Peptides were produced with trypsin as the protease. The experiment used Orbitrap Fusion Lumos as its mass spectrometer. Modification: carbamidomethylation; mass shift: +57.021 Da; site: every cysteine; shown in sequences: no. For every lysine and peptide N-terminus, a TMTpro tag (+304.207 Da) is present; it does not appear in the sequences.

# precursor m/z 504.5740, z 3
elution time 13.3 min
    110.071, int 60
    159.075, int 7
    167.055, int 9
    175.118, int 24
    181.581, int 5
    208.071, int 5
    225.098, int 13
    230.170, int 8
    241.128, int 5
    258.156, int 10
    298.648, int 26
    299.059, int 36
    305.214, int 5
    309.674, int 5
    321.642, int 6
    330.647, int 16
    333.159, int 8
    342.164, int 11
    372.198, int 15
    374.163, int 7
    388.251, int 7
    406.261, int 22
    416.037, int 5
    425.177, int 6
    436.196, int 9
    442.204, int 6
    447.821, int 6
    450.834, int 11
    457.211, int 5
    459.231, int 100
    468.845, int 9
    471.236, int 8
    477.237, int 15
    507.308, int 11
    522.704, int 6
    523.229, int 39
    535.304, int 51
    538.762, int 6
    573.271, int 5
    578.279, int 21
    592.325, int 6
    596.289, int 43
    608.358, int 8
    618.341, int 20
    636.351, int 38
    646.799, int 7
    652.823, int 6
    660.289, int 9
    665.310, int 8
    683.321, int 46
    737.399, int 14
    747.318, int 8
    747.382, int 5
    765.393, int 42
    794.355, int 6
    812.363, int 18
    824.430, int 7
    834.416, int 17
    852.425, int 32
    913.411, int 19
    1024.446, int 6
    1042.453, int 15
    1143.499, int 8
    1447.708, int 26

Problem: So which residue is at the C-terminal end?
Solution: Arginine, i.e. R.

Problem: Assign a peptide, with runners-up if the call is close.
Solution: TETESHSNM(+15.99)R
Probability: 99%

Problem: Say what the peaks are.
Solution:
  110.071 imm(H)
  175.118 y1
  225.098 int. SH
  258.156 y2-CH4SO
  298.648 y5-CH4SO^2
  305.214 intact tag
  321.642 y5-H2O^2
  330.647 y5^2
  342.164 y6-CH4SO^2
  372.198 y3-CH4SO
  374.163 y6^2
  406.261 b1
  436.196 y3
  459.231 y4-CH4SO
  507.308 a2
  523.229 y4
  535.304 b2
  538.762 b7^2
  596.289 y5-CH4SO
  608.358 a3
  618.341 b3-H2O
  636.351 b3
  660.289 y5
  683.321 y6-CH4SO
  737.399 a4
  747.318 y6
  747.382 b4-H2O
  765.393 b4
  812.363 y7-CH4SO
  824.430 a5
  834.416 b5-H2O
  852.425 b5
  913.411 y8-CH4SO
  1042.453 y9-CH4SO

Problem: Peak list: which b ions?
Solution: b1, b2, b3, b4, b5 and b7.